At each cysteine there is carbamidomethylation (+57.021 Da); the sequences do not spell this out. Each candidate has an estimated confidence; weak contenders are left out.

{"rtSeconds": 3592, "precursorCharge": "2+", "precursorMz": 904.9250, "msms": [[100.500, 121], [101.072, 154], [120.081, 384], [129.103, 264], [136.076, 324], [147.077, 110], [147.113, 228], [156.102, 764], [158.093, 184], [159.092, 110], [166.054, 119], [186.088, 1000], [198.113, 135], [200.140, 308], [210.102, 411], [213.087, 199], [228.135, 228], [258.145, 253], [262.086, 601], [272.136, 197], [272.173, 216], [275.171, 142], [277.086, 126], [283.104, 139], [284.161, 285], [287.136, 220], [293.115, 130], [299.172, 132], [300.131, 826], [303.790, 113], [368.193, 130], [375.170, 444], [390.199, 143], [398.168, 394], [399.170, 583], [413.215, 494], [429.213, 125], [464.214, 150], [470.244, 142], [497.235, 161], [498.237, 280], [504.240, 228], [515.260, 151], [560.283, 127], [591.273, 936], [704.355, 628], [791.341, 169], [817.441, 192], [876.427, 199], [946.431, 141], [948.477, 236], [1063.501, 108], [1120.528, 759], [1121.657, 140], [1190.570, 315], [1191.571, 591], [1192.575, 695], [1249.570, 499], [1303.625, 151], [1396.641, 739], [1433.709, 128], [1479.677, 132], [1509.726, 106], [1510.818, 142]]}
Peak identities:
m/z 147.113: y1+ +K
m/z 275.171: y2+ +Q
m/z 390.199: y3+ +D
m/z 504.240: y4+ +N
m/z 591.273: y5+ +S
m/z 704.355: y6+ +L
m/z 817.441: y7+ +I
m/z 948.477: y8+ +M
m/z 1063.501: y9+ +D
m/z 1120.528: y10+ +G
m/z 1249.570: y11+ +E
m/z 1396.641: y12+ +F
m/z 1509.726: y13+ +L
m/z 186.088: b2+ +NA
m/z 300.131: b3+ +N
m/z 413.215: b4+ +L
m/z 560.283: b5+ +F
m/z 129.103: y1-H2O+
m/z 258.145: y2-NH3+
m/z 283.104: b3-NH3+
m/z 158.093: a2+
m/z 272.136: a3+
m/z 200.140: int NL-CO
m/z 228.135: int NL
m/z 299.172: int ANL
m/z 101.072: imm(Q)
m/z 120.081: imm(F)
Interpretation: NANLFEGDMILSNDQK [90%]
Elemental formula: C76H121N21O28S; Monoisotopic mass: 1807.8411 Da; Precursor error: -3.1 ppm; Intensity explained: 51%; Backbone bonds with an ion: 14 of 15; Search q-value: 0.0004; Protein match: Metalloendopeptidase (LOC116298933, A0A6P8I607); Location: 27-42; Residues whose order the peaks leave open: N1-A2

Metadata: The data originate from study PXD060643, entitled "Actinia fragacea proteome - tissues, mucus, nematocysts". The material is from Actinia fragacea. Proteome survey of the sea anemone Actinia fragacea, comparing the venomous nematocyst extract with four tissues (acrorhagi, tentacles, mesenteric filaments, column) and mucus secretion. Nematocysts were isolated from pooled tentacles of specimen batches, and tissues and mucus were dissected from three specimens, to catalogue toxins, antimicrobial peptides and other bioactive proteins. Sample details: extract: SDT buffer protein extract, trypsin digest. Protease used: trypsin. MS instrument: Q Exactive HF | fragmentation: HCD.